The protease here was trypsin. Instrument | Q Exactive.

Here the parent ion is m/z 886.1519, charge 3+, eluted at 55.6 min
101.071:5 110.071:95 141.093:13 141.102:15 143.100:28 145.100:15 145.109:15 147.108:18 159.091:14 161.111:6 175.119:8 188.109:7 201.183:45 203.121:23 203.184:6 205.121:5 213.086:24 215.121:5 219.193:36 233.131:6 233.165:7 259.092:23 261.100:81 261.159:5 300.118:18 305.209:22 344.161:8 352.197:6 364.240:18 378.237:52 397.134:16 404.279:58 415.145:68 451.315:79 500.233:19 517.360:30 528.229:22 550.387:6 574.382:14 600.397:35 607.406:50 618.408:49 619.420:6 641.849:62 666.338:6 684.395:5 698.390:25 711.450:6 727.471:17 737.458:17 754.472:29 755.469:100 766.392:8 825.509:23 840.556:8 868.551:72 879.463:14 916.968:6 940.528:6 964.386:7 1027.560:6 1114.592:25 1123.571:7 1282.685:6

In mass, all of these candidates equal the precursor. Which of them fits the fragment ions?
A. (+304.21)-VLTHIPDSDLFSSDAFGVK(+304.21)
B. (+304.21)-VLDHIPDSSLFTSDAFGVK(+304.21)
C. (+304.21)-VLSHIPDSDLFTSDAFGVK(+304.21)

(+304.21)-VLTHIPDSDLFSSDAFGVK(+304.21) (A). b and y ions matched in the spectrum: 17 for A, 9 for B and 9 for C.

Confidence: 0.99
Peak annotations:
- 110.071: immonium H
- 213.086: internal PD
- 233.165: internal LF-CO
- 261.159: internal LF
- 300.118: internal PDS
- 305.209: whole tag
- 352.197: internal LTH
- 378.237: b4^2+
- 404.279: b1
- 415.145: internal PDSD
- 451.315: y1
- 517.360: b2
- 528.229: internal PDSDL
- 550.387: y2
- 600.397: b3-H2O
- 607.406: y3
- 618.408: b3
- 641.849: b9^2+
- 698.390: b10^2+
- 727.471: a4
- 737.458: b4-H2O
- 754.472: y4
- 755.469: b4
- 825.509: y5
- 840.556: a5
- 868.551: b5
- 940.528: y6
- 1027.560: y7
- 1114.592: y8
- 1282.685: b9